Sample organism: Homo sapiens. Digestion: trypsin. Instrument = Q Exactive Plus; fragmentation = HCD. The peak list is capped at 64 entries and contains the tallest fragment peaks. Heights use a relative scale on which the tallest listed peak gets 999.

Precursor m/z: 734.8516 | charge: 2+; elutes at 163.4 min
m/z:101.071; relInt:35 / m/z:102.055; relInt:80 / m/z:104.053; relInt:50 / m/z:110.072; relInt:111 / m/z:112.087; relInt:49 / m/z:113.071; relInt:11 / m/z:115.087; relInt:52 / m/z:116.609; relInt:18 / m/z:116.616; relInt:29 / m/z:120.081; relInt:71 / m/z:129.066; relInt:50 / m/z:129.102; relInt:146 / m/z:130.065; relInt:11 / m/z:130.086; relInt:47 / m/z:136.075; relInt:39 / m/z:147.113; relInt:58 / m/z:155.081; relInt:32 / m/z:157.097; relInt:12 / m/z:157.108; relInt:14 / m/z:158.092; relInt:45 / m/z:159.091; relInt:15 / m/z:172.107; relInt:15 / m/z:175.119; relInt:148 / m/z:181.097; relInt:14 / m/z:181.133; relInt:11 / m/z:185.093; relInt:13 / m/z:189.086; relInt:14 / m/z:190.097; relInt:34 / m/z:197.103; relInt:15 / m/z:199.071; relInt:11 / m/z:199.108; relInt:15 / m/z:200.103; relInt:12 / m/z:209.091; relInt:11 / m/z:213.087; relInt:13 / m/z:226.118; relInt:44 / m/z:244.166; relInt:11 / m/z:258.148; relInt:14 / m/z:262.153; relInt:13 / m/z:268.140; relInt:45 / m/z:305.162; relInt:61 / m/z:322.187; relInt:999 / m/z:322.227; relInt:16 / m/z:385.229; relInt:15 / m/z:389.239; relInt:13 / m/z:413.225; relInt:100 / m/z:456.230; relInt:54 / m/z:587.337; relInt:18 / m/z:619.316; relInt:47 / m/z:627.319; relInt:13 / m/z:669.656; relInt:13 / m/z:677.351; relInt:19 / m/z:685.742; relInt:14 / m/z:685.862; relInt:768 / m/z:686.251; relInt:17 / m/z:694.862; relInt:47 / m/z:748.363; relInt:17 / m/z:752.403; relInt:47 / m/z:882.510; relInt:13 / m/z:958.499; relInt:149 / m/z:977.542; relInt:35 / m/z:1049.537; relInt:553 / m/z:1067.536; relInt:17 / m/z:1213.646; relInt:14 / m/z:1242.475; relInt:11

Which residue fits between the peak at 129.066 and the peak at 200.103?
gap=71.037; residue=alanine (A); residue mass=71.037

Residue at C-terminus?
Arginine, written R.

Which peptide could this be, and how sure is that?
GAAGRPLELS[+79.9663]DFR
Confidence: 99%

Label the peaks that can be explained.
[(101.071, "a2"), (102.055, "immonium E"), (112.087, "immonium R-NH3"), (120.081, "immonium F"), (129.066, "b2"), (157.108, "y1-H2O"), (158.092, "y1-NH3"), (172.107, "a3"), (175.119, "y1"), (200.103, "b3"), (305.162, "y2-NH3"), (322.187, "y2"), (385.229, "a5"), (413.225, "b5"), (619.316, "y5-H3PO4"), (685.862, "p-H3PO4++"), (748.363, "y6-H3PO4"), (752.403, "b8"), (958.499, "y8-H3PO4"), (1049.537, "b11-H3PO4")]